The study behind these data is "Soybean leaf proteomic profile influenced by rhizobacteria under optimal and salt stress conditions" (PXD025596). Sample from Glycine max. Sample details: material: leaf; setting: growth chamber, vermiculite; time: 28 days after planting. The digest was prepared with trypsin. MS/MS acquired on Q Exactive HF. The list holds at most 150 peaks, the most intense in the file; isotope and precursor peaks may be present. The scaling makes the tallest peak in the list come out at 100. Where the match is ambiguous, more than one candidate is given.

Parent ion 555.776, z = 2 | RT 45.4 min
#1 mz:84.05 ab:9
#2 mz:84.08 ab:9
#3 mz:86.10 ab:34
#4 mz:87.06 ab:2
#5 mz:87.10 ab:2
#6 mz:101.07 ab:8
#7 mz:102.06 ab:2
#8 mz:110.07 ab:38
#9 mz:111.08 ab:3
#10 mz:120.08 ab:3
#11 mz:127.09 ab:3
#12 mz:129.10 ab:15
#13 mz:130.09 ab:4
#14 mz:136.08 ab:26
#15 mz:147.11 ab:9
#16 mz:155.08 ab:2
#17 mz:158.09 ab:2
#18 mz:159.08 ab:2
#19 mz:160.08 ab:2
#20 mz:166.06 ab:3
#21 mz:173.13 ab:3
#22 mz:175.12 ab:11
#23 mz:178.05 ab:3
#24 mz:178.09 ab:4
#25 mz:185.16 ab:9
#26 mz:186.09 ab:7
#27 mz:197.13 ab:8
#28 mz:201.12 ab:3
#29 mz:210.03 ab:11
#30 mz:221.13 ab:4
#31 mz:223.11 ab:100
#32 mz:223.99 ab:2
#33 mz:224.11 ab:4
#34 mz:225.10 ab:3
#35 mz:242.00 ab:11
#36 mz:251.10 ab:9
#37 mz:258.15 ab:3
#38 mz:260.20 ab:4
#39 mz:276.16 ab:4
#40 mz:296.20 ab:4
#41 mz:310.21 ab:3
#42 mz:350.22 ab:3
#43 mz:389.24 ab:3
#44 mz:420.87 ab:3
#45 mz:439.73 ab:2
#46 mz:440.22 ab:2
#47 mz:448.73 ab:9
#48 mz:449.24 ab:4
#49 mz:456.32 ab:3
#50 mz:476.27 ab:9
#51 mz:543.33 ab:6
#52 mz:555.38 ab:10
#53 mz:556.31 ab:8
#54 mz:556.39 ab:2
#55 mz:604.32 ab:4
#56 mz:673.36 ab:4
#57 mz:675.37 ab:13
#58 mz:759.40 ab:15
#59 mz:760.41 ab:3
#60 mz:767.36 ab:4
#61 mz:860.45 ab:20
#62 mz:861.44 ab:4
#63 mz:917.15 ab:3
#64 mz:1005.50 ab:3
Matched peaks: 147.11 (y(1) +K), 276.16 (y(2) +E), 389.24 (y(3) +L), 476.27 (y(4) +S), 675.37 (y(6) +AQ), 860.45 (y(8) +GQ), 251.10 (b(2) +SY), 129.10 (y(1)-H2O), 130.09 (y(1)-NH3), 258.15 (y(2)-H2O), 1005.50 (y(9)-H2O), 223.11 (a(2)), 158.09 (internal-GQ-CO), 173.13 (internal-SL-CO), 186.09 (internal-GQ), 201.12 (internal-SL), 84.05 (imm E-H2O), 84.08 (imm K-NH3), 86.10 (imm L/I), 101.07 (imm Q), 102.06 (imm E), 136.08 (imm Y), 87.10 (imm L/I iso1), 224.11 (a(2) iso1)
Proposed peptide: SYGQAQSLEK (99%)
Mods: none
Calculated monoisotopic mass: 1109.5353 Da
Matched intensity: 57%
Cleavages seen: 6 of 9
Protein: adenylate kinase (LOC100796331, K7LCU0)
Protein's organism: Glycine max
Neutral mass: 1109.537 Da
Order taken from the database: S1-Y2, G3-Q4, A5-Q6